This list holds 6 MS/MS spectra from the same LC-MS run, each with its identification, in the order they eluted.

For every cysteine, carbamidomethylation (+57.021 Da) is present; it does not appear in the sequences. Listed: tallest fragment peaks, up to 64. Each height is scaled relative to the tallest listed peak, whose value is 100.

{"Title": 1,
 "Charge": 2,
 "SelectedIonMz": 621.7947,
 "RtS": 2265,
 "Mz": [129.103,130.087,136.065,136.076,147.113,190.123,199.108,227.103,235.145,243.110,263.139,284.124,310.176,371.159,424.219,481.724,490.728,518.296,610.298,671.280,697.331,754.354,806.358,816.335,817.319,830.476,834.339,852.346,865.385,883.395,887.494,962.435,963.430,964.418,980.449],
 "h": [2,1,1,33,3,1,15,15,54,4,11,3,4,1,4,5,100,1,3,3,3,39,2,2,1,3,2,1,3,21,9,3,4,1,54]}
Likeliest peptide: YVPEGSWNYK
Reliability: 99%
Mass error: +2.5 ppm
Residues whose order the peaks leave open: Y1-V2
Ion assignments: 129.103 [y1-H2O] | 130.087 [y1-NH3] | 136.076 [imm Y] | 147.113 [y1] | 199.108 [int PE-CO] | 227.103 [int PE] | 235.145 [a2] | 263.139 [b2] | 284.124 [int PEG] | 310.176 [y2] | 371.159 [int PEGS] | 424.219 [y3] | 481.724 [y8-H2O(2+)] | 490.728 [y8(2+)] | 610.298 [y4] | 671.280 [int PEGSWN] | 697.331 [y5] | 754.354 [y6] | 865.385 [y7-H2O] | 883.395 [y7] | 962.435 [y8-H2O] | 963.430 [y8-NH3] | 980.449 [y8]

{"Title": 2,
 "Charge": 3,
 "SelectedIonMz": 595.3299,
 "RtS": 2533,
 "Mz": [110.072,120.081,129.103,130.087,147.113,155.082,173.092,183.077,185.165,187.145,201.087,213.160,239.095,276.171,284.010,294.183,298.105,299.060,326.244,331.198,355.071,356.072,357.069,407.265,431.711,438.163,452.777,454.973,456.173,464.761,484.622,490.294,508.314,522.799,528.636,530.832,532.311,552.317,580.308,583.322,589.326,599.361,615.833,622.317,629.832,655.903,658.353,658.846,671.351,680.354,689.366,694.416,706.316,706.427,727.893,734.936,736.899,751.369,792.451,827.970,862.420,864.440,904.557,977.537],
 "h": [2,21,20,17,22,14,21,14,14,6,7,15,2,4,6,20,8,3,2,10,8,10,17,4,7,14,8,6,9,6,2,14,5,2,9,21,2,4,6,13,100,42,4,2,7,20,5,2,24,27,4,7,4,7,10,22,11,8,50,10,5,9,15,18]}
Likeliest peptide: EADGTIHRPISVTLFK
Reliability: 99%
Mass error: +2.8 ppm
Residues whose order the peaks leave open: P9-I10, S11-V12
Ion assignments: 110.072 [imm H] | 120.081 [imm F] | 129.103 [y1-H2O] | 130.087 [y1-NH3] | 147.113 [y1] | 173.092 [a2] | 183.077 [b2-H2O] | 201.087 [b2] | 276.171 [y2-H2O] | 294.183 [y2] | 298.105 [b3-H2O] | 407.265 [y3] | 431.711 [b8-H2O(2+)] | 452.777 [y8(2+)] | 456.173 [b5-H2O] | 490.294 [y13(3+)] | 508.314 [y4] | 528.636 [y14(3+)] | 530.832 [y9(2+)] | 552.317 [y15(3+)] | 589.326 [p-H2O(3+)] | 599.361 [y10(2+)] | 629.832 [b12-H2O(2+)] | 655.903 [y11(2+)] | 680.354 [b13-H2O(2+)] | 689.366 [b13(2+)] | 694.416 [y6] | 706.316 [b7-H2O] | 706.427 [y12(2+)] | 734.936 [y13(2+)] | 736.899 [b14-H2O(2+)] | 792.451 [y14(2+)] | 827.970 [y15(2+)] | 862.420 [b8-H2O] | 904.557 [y8]

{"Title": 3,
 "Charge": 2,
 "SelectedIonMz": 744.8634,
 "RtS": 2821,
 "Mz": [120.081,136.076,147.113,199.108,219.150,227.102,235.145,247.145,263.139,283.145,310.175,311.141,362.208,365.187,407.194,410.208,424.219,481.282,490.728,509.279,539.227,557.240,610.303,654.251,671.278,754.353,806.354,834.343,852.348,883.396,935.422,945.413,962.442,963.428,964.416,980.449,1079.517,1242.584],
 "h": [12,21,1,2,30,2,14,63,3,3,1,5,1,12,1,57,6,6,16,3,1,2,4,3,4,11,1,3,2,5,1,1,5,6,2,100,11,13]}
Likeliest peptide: VFYVPEGSWNYK
Reliability: 99%
Mass error: +2.5 ppm
Residues whose order the peaks leave open: V1-F2, G7-S8
Ion assignments: 120.081 [imm F] | 136.076 [imm Y] | 147.113 [y1] | 199.108 [int PE-CO] | 219.150 [a2] | 227.102 [int PE] | 235.145 [int YV-CO] | 247.145 [b2] | 263.139 [int YV] | 283.145 [int FY-CO] | 310.175 [y2] | 311.141 [int FY] | 407.194 [y3-NH3] | 410.208 [b3] | 424.219 [y3] | 481.282 [a4] | 490.728 [y8(2+)] | 509.279 [b4] | 557.240 [int PEGSW] | 610.303 [y4] | 671.278 [int PEGSWN] | 754.353 [y6] | 883.396 [y7] | 962.442 [y8-H2O] | 963.428 [y8-NH3] | 980.449 [y8] | 1079.517 [y9] | 1242.584 [y10]

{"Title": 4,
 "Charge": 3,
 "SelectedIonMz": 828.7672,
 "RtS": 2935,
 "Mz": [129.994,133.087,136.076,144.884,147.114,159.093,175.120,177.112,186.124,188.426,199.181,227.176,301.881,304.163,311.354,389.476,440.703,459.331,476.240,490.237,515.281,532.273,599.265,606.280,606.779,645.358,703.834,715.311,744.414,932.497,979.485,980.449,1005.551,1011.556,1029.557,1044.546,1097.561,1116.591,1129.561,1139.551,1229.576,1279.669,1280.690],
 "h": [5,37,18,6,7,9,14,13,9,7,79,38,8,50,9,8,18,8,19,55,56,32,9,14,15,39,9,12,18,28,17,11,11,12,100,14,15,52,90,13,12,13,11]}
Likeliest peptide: LLPVM[+15.9949]DHLGNVYSPSTVILDER
Reliability: 90%
Mass error: +2.7 ppm
Residues whose order the peaks leave open: P3-V11, S15-T16, L19-D20
Ion assignments: 136.076 [imm Y] | 175.120 [y1] | 199.181 [a2] | 227.176 [b2] | 304.163 [y2] | 515.281 [y9(2+)] | 532.273 [y4] | 645.358 [y5] | 744.414 [y6] | 932.497 [y8] | 1011.556 [y9-H2O] | 1029.557 [y9] | 1097.561 [y20-CH4SO(2+)] | 1116.591 [y10] | 1129.561 [y20(2+)] | 1279.669 [y11]

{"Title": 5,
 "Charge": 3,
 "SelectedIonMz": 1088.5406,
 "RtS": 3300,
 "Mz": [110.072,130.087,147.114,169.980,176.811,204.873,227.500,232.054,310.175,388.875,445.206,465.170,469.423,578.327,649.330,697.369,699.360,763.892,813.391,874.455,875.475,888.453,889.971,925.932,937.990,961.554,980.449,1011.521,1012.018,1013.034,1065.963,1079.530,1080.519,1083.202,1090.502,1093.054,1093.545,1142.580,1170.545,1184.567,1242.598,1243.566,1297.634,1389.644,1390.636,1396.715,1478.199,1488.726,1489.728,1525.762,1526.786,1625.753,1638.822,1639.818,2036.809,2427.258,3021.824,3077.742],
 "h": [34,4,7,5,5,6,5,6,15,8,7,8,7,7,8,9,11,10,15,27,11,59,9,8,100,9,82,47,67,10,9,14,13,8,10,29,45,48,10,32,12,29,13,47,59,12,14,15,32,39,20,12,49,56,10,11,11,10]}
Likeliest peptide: [+42.0106]-SLNPSRPSSSELVELHVFYVPEGSWNYK
Reliability: 90%
Mass error: +2.0 ppm
Residues whose order the peaks leave open: S1-R6, P7-E11, P21-N26
Ion assignments: 110.072 [imm H] | 130.087 [y1-NH3] | 147.114 [y1] | 310.175 [y2] | 649.330 [b12(2+)] | 697.369 [b6] | 813.391 [y13(2+)] | 888.453 [b16(2+)] | 925.932 [y15-NH3(2+)] | 937.990 [b17(2+)] | 980.449 [y8] | 1011.521 [b18(2+)] | 1012.018 [b18(2+) 13C] | 1079.530 [y9] | 1093.054 [b19(2+)] | 1142.580 [b20(2+)] | 1184.567 [b11] | 1242.598 [y10] | 1297.634 [b12] | 1389.644 [y11] | 1390.636 [y11 13C] | 1396.715 [b13] | 1488.726 [y12] | 1525.762 [b14] | 1625.753 [y13] | 1638.822 [b15] | 1639.818 [b15 13C]

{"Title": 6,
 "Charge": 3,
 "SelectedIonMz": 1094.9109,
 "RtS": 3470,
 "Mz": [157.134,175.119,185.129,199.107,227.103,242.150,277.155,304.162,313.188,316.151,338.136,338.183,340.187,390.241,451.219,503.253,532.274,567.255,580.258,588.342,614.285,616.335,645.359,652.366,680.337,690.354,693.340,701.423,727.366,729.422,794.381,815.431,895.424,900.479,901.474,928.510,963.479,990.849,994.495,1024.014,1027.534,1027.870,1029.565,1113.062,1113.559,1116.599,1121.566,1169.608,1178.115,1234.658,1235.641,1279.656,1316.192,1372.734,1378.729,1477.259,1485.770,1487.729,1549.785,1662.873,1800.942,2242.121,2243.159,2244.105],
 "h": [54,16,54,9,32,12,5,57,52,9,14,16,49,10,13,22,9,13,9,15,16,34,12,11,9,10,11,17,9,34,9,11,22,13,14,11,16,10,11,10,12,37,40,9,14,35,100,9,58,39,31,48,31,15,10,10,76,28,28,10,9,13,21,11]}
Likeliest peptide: ALQPELYLLPVMDHLGNVYSPSTVILDER
Reliability: 99%
Mass error: +3.1 ppm
Residues whose order the peaks leave open: A1-L2, P4-E5, P10-D13, G16-N17, P21-V24, L26-D27
Ion assignments: 157.134 [a2] | 175.119 [y1] | 185.129 [b2] | 199.107 [int PE-CO] | 227.103 [int PE] | 242.150 [int LQ] | 277.155 [int LY] | 304.162 [y2] | 313.188 [b3] | 340.187 [int PEL] | 390.241 [int LYL] | 503.253 [int PELY] | 532.274 [y4] | 580.258 [int PVMDH] | 616.335 [int PELYL] | 645.359 [y5] | 652.366 [b6] | 693.340 [int PVMDHL] | 729.422 [int PELYLL] | 815.431 [b7] | 900.479 [y16(2+)] | 928.510 [b8] | 990.849 [y26(3+)] | 1029.565 [y9] | 1113.062 [y20-NH3(2+)] | 1113.559 [y20-NH3(2+) 13C] | 1116.599 [y10] | 1121.566 [y20(2+)] | 1178.115 [y21(2+)] | 1234.658 [y22(2+)] | 1279.656 [y11] | 1316.192 [y23(2+)] | 1372.734 [y24(2+)] | 1378.729 [y12] | 1477.259 [y26-NH3(2+)] | 1485.770 [y26(2+)] | 1549.785 [y14] | 1662.873 [y15] | 2242.121 [y20]

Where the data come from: This sample is of Homo sapiens origin. Ion dissociation was performed by HCD.